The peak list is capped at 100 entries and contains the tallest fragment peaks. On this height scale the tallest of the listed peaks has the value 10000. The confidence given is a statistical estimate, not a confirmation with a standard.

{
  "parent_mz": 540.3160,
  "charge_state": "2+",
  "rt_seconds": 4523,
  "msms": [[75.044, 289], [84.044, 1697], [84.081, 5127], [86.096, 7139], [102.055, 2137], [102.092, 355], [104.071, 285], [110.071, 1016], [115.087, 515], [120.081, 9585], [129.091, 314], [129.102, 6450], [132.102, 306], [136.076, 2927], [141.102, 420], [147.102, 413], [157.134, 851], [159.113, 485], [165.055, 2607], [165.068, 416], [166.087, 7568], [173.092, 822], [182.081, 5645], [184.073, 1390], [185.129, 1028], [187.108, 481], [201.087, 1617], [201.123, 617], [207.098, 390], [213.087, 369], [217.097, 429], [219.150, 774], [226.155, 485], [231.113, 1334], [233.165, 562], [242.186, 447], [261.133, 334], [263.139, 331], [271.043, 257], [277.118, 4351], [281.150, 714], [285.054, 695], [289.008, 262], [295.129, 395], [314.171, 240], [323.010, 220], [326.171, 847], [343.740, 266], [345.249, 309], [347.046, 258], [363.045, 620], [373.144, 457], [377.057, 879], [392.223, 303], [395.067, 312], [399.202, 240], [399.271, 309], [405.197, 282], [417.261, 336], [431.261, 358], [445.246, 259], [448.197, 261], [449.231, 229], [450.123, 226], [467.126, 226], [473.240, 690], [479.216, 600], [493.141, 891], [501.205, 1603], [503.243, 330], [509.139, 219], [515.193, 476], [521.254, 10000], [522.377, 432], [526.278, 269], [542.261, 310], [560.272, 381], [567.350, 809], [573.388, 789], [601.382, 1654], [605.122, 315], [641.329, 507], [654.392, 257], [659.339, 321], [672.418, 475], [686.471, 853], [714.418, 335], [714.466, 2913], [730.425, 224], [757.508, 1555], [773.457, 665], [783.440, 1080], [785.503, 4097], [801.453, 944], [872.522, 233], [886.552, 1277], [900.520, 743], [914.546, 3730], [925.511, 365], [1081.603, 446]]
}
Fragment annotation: 166.09: y1, 295.13: y2, 417.26: b3, 601.38: b5, 714.47: b6, 785.50: b7, 914.55: b8, 277.12: y2-H2O, 233.17: a2, 573.39: a5, 686.47: a6, 757.51: a7, 886.55: a8, 314.17: LAE internal, 84.04: immonium E-H2O, 86.10: immonium L/I, 102.06: immonium E, 120.08: immonium F
Peptide matches:
  FLRAILAEF (99%)
Molecular formula: C53H82N12O12
Calculated monoisotopic mass: 1078.6175 Da
Precursor mass error: -0.1 ppm
Cleavages seen: 5 of 8
From protein: Origin recognition complex subunit 1 (ORC1, Q13415)
Measured neutral mass: 1078.617 Da
Order not fixed by the main ion series: F1-R3, A4-I5

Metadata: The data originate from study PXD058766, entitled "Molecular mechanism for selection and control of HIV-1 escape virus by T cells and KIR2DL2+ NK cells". Species in the dataset: Homo sapiens and Human immunodeficiency virus 1. Which protease was used? None; the peptides were measured undigested. Source instrument: Q Exactive HF.